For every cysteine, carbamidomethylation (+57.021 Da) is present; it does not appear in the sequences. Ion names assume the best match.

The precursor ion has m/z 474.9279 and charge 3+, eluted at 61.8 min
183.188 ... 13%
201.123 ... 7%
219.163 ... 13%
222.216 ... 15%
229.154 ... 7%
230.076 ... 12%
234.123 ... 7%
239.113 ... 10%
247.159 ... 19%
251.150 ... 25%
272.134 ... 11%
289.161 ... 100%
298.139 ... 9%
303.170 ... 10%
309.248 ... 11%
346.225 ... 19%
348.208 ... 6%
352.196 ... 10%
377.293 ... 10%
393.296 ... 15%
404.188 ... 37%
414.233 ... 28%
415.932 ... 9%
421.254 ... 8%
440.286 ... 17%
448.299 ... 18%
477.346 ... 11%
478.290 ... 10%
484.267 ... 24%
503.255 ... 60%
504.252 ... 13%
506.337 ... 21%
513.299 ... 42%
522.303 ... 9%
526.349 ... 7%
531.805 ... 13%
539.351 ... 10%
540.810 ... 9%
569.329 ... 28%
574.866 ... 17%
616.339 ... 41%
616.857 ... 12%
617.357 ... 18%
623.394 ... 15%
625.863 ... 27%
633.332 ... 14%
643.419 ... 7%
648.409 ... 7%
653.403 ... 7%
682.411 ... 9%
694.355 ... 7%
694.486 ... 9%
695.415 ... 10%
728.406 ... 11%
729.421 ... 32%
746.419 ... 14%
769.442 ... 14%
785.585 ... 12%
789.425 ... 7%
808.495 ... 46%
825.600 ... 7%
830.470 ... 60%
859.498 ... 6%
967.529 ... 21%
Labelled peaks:
ion	m/z
b2	230.076
internal-HT	239.113
internal-IH	251.150
y2-NH3	272.134
y2	289.161
internal-IHT	352.196
y3	404.188
internal-GIIH	421.254
y8²⁺	484.267
y4	503.255
y9-H2O²⁺	531.805
y9²⁺	540.810
y5	616.339
y11-H2O²⁺	616.857
y11-H2O²⁺ isotope	617.357
y11²⁺	625.863
b6	694.355
y6	729.421
b7-H2O	789.425
y7	830.470
y8	967.529
First choice: (carb)-EGIIHTLIVDNR
Conf.: high
Chemical formula: C61H103N19O20
Precursor error: -0.6 ppm
Bond coverage: 10 of 11

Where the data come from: Source organism: Homo sapiens. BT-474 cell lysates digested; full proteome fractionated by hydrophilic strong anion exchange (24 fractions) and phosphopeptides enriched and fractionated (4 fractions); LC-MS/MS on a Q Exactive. Recorded for this sample: strain: BT-474; material: cultured breast cancer cells; extract: full proteome, hydrophilic strong anion exchange fractionation; fraction: 9. Peptides were generated by digestion with trypsin. How were the ions fragmented? By HCD.